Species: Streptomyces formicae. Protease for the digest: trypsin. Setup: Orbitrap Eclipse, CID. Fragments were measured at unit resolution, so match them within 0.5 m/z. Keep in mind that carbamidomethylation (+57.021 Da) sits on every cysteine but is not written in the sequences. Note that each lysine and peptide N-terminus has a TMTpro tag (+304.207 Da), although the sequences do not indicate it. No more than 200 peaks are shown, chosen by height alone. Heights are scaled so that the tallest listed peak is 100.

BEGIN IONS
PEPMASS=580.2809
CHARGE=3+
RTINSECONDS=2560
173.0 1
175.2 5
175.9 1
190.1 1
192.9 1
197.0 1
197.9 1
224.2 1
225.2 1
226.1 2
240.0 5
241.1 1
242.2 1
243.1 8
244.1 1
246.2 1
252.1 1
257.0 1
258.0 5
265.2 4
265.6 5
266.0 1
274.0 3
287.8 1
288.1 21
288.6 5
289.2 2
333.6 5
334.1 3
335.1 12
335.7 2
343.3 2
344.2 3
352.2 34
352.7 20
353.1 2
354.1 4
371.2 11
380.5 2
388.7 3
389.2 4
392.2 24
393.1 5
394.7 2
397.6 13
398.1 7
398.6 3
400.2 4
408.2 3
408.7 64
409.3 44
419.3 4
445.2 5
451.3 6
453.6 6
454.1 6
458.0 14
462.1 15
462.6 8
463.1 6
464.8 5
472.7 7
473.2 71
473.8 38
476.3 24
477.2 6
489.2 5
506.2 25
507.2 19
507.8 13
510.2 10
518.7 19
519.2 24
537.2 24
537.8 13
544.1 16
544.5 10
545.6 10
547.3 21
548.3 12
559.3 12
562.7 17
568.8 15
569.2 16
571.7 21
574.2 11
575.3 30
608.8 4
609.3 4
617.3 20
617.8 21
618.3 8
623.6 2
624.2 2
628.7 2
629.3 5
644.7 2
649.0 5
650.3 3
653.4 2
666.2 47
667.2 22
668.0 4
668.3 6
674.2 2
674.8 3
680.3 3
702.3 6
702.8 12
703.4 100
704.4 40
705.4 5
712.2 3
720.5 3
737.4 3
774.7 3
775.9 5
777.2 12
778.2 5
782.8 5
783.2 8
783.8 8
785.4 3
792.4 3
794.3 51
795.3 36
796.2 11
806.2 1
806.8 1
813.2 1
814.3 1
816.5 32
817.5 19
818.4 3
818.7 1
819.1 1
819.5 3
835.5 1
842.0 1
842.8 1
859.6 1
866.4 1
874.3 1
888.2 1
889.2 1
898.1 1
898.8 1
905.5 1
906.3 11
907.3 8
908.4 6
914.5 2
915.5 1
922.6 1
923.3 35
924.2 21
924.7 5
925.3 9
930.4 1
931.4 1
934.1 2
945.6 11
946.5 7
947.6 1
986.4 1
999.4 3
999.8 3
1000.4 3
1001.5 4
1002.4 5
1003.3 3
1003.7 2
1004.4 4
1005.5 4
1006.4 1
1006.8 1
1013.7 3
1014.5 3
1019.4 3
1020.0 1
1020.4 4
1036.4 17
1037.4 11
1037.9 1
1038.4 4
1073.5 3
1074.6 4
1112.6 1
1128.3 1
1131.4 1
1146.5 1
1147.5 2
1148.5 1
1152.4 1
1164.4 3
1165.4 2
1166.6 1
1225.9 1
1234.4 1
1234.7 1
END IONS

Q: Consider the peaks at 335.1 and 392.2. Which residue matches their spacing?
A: The peaks are 57.1 apart, matching glycine (G) with residue mass 57.0.

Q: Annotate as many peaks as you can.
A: y1+ +R = 175.2 | y2+ +C = 335.1 | y3+ +G = 392.2 | y4+ +N = 506.2 | y5+ +C = 666.2 | y6+ +Q = 794.3 | y6++ = 397.6 | y7+ +E = 923.3 | y7++ = 462.1 | y8+ +I = 1036.4 | y8++ = 519.2 | b1+ +N = 419.3 | b2+ +G = 476.3 | b3+ +V = 575.3 | b4+ +Q = 703.4 | b4++ = 352.2 | b5+ +I = 816.5 | b5++ = 408.7 | b6+ +E = 945.6 | b6++ = 473.2 | b7+ +Q = 1073.5 | b7++ = 537.2 | b8++ +C = 617.8 | b10++ +NG = 702.8 | y6-NH3+ = 777.2 | y7-NH3+ = 906.3 | a3+ = 547.3 | y3+ 13C = 393.1 | b2+ 13C = 477.2 | y5+ 13C = 667.2 | b4+ 13C = 704.4 | y6-NH3+ 13C = 778.2 | b5+ 13C = 817.5 | y7-NH3+ 13C = 907.3 | y7+ 13C = 924.2 | b6+ 13C = 946.5 | y8+ 13C = 1037.4

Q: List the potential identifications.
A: NGVQIEQCNGCR (very strong)

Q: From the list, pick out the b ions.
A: b1, b2, b3, b4, b5, b6, b7, b8 and b10.